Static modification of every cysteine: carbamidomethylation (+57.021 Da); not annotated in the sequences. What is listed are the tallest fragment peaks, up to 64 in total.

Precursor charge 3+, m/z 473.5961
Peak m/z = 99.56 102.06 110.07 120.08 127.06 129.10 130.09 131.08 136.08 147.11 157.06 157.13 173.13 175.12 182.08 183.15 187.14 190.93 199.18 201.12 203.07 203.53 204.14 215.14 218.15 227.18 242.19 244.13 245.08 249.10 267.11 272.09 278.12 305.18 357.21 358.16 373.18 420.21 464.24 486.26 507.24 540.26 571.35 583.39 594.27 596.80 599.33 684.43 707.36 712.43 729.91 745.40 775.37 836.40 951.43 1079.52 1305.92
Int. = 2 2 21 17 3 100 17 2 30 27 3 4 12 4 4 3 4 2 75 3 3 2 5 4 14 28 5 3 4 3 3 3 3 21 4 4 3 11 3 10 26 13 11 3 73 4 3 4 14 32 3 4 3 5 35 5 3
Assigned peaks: y1 +K 147.11, y2 +A 218.15, y3 +S 305.18, y4 +D 420.21, y5 +S 507.24, y6 +S 594.27, y7 +I 707.36, y8 +E 836.40, y9 +D 951.43, y10 +K 1079.52, y10++ 540.26, y11++ +I 596.80, b2 +LL 227.18, b5 +IKD 583.39, b6 +E 712.43, y1-H2O 129.10, y1-NH3 130.09, y2-NH3 201.12, a2 199.18, a6 684.43, int. SD 203.07, int. IK 242.19, int. KD 244.13, int. DE 245.08, int. IKD 357.21, int. DEI 358.16, int. IKDE 486.26, immonium E 102.06
Best match: LLIKDEISSDSAK
Confidence: 99%
Modified residues: none
Formula: C61H107N15O23
Theoretical neutral mass: 1417.7664 Da
Cleavages seen: 11 of 12
Observed mass: 1417.766 Da
Order not fixed by the main ion series: none

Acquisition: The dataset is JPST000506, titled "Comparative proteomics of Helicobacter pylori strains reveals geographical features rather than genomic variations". Sample details: organism: Helicobacter pylori. The proteins underwent trypsin digestion.